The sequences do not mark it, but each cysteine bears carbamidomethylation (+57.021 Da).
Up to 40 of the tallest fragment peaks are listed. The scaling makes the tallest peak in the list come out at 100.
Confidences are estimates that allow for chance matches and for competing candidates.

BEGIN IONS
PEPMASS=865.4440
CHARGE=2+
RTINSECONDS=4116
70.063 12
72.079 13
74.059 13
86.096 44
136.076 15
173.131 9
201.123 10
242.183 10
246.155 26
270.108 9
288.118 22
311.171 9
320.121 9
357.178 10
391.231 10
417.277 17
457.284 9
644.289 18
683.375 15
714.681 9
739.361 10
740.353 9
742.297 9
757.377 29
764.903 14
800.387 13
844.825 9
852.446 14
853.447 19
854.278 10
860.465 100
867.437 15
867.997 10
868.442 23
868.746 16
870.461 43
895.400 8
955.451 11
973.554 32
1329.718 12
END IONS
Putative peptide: GETLDQLLPEAFAVAR
Probability: 0.90
Mods: none
Error: -18.0 ppm
Share of listed intensity explained: 63%
Source protein: Protein translocase subunit SecA (secA, A0ABR6V8S6)
Taxon: Pseudomonas taiwanensis
Precursor neutral mass: 1728.873 Da
Order not fixed by the main ion series: G1-T3, D5-Q6, P9-V14, A15-R16
Explained peaks: 70.063 -> imm P; 72.079 -> imm V; 74.059 -> imm T; 86.096 -> imm L/I; 246.155 -> y2; 270.108 -> b3-H2O; 288.118 -> b3; 357.178 -> internal-LDQ; 644.289 -> b6; 739.361 -> b7-H2O; 740.353 -> b7-NH3; 757.377 -> b7; 852.446 -> b8-H2O; 853.447 -> b8-NH3; 860.465 -> y8; 870.461 -> b8; 973.554 -> y9; 1329.718 -> y12

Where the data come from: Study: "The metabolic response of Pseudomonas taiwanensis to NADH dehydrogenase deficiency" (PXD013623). Species sampled: Pseudomonas taiwanensis. Experimental condition: strain: VLB120; material: cells. The protease here was trypsin. The peptides were measured on 6550 iFunnel Q-TOF LC/MS.